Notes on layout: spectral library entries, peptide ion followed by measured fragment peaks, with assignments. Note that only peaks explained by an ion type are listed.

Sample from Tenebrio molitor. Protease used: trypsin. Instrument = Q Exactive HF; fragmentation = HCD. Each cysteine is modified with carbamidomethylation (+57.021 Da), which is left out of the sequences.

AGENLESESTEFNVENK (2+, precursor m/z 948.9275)
<peaks>
1. 1412.623, 498 "y12"
2. 1283.583, 999 "y11"
3. 1196.534, 380 "y10"
4. 1067.518, 700 "y9"
5. 750.377, 397 "y6"
6. 603.308, 398 "y5"
7. 489.268, 645 "y4"
8. 485.236, 350 "b5"
9. 390.196, 458 "y3"
10. 372.187, 430 "y3-H2O"
11. 372.146, 306 "b4"
12. 355.124, 289 "b4-NH3"
13. 261.156, 590 "y2"
14. 147.113, 510 "y1"
15. 130.087, 266 "y1-NH3"
16. 129.102, 1000 "y1-H2O"
</peaks>
Confidence: near certain, 99%

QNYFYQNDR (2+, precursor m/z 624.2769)
<peaks>
1. 1005.440, 301 "y7"
2. 842.378, 416 "y6"
3. 695.310, 571 "y5"
4. 615.272, 187 "parent-H2O^2"
5. 532.246, 280 "y4"
6. 404.190, 110 "y3"
7. 389.144, 171 "b3-NH3"
8. 243.109, 131 "b2"
9. 226.081, 139 "b2-NH3"
10. 225.098, 221 "b2-H2O"
11. 175.119, 396 "y1"
12. 136.076, 1000 "imm. Y"
13. 120.081, 258 "imm. F"
</peaks>
Confidence: near certain, 99%

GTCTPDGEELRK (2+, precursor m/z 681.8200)
<peaks>
1. 1044.536, 139 "y9"
2. 943.486, 1000 "y8"
3. 846.430, 101 "y7"
4. 731.409, 312 "y6"
5. 522.769, 78 "y9^2"
6. 472.241, 141 "y8^2"
7. 319.106, 70 "b3"
8. 301.096, 213 "b3-H2O"
9. 159.076, 122 "b2"
10. 147.113, 178 "y1"
11. 133.043, 241 "imm. C(cam)"
12. 131.082, 71 "a2"
13. 130.087, 140 "y1-NH3"
14. 129.103, 466 "y1-H2O"
</peaks>
Confidence: near certain, 99%